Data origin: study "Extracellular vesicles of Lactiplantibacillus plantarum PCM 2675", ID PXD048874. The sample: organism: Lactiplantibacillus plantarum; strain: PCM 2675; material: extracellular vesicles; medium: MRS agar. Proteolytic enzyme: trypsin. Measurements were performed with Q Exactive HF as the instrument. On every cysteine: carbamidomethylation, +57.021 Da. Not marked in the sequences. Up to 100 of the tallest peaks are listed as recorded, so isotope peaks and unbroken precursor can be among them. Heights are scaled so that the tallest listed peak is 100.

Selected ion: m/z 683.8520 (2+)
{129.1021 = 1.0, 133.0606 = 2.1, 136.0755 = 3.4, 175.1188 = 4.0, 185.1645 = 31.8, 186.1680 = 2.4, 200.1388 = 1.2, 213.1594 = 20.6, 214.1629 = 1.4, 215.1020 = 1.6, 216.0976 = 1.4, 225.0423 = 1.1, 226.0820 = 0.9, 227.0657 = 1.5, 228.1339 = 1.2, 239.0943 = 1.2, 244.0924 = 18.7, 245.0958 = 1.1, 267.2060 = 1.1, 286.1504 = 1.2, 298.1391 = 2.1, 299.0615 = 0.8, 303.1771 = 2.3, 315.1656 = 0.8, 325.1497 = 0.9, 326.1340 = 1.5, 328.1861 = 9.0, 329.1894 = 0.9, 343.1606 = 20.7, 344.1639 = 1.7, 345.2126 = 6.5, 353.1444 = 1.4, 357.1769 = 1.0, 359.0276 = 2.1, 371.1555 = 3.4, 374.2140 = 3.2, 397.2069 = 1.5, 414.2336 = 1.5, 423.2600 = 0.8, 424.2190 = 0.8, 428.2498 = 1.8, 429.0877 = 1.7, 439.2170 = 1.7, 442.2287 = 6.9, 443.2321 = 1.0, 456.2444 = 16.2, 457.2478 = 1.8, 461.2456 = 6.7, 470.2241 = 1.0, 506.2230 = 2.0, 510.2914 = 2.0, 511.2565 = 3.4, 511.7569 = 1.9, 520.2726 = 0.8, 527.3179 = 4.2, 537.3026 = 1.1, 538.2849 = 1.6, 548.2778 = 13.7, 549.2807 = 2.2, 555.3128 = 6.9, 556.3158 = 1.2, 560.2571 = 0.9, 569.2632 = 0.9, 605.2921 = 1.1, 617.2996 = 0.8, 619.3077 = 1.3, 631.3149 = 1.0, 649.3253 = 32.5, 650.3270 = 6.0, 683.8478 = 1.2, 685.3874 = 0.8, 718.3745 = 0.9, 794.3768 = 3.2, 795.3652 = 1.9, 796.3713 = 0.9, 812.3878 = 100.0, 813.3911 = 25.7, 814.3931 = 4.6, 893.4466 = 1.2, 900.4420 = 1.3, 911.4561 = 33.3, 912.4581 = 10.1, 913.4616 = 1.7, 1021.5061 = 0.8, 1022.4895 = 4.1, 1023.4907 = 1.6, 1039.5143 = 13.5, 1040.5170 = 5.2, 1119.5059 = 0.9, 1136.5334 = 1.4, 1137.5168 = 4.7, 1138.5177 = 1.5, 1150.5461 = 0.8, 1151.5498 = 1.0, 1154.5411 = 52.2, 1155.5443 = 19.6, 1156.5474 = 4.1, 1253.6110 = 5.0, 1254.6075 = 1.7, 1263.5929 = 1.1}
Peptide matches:
1. IVDQVYTSSAQR (99%)
Modified residues: none
Calculated mass: 1365.6888 Da
Error: +0.4 ppm
Explained intensity: 92%
Bonds covered: 11 of 11
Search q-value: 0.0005
Neutral mass: 1365.689 Da
Order not shown by the fragments: none
Annotation:
m/z 136.0755: Imm-Y
m/z 175.1188: y1
m/z 185.1645: a2
m/z 186.1680: a2 iso1
m/z 200.1388: QV-CO internal
m/z 213.1594: b2
m/z 214.1629: b2 iso1
m/z 215.1020: VD internal
m/z 216.0976: DQ-CO internal
m/z 228.1339: QV internal
m/z 244.0924: DQ internal
m/z 245.0958: DQ internal iso1
m/z 286.1504: y2-NH3
m/z 303.1771: y2
m/z 328.1861: b3
m/z 329.1894: b3 iso1
m/z 343.1606: VDQ internal
m/z 344.1639: VDQ internal iso1
m/z 374.2140: y3
m/z 428.2498: a4
m/z 439.2170: b4-NH3
m/z 442.2287: VDQV internal
m/z 443.2321: y4-H2O
m/z 456.2444: b4
m/z 457.2478: b4 iso1
m/z 461.2456: y4
m/z 506.2230: DQVY internal
m/z 511.2565: y9-H2O++
m/z 511.7569: y9-H2O++ iso1
m/z 527.3179: a5
m/z 537.3026: b5-H2O
m/z 538.2849: b5-NH3
m/z 548.2778: y5
m/z 549.2807: y5 iso1
m/z 555.3128: b5
m/z 556.3158: b5 iso1
m/z 569.2632: y10-NH3++
m/z 631.3149: y6-H2O
m/z 649.3253: y6
m/z 650.3270: y6 iso1
m/z 683.8478: prec++
m/z 718.3745: b6
m/z 794.3768: y7-H2O
m/z 795.3652: y7-NH3
m/z 796.3713: y7-NH3 iso1
m/z 812.3878: y7
m/z 813.3911: y7 iso1
m/z 814.3931: y7 iso2
m/z 893.4466: y8-H2O
m/z 911.4561: y8
m/z 912.4581: y8 iso1
m/z 913.4616: y8 iso2
m/z 1021.5061: y9-H2O
m/z 1022.4895: y9-NH3
m/z 1023.4907: y9-NH3 iso1
m/z 1039.5143: y9
m/z 1040.5170: y9 iso1
m/z 1136.5334: y10-H2O
m/z 1137.5168: y10-NH3
m/z 1138.5177: y10-NH3 iso1
m/z 1154.5411: y10
m/z 1155.5443: y10 iso1
m/z 1156.5474: y10 iso2
m/z 1253.6110: y11
m/z 1254.6075: y11 iso1